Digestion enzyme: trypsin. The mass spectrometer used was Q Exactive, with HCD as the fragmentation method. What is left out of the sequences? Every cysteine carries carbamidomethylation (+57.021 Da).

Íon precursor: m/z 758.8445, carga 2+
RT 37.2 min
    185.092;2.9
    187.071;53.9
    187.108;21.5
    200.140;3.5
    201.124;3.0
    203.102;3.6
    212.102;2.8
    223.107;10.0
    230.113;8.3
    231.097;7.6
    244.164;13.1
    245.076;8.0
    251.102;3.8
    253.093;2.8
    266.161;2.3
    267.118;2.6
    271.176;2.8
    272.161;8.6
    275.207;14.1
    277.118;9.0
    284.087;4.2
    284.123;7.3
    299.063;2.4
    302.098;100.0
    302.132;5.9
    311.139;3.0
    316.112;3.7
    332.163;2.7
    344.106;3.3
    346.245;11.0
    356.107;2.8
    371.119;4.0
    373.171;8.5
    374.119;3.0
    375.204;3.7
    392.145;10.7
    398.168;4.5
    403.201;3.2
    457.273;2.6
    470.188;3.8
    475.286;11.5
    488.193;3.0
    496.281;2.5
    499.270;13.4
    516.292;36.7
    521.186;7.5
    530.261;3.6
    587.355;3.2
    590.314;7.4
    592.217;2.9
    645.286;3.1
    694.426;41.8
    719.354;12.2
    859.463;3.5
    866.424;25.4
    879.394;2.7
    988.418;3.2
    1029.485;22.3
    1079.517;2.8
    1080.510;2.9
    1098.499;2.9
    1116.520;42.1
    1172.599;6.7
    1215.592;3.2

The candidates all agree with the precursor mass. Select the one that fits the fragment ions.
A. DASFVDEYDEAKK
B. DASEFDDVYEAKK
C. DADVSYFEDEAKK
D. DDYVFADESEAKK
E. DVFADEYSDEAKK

Choice C (DADVSYFEDEAKK).

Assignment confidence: 99%
Peak labels:
mz,ion
302.098,b3
187.071,b2
1116.520,y9
866.424,y7
1029.485,y8
187.108,VS internal
275.207,y2
719.354,y6
475.286,y4
346.245,y3
392.145,FED internal
223.107,SY-CO internal
277.118,FE internal
373.171,ADVS internal
245.076,ED internal
521.186,FEDE internal
590.314,y5
284.123,DVS-H2O internal
302.132,DVS internal
398.168,SYF internal
284.087,b3-H2O
470.188,b5-H2O
251.102,SY internal
316.112,DEA internal
200.140,AK internal
1215.592,y10
311.139,YF internal
374.119,EDE internal
488.193,b5
1098.499,y9-H2O
356.107,EDE-H2O internal
457.273,y4-H2O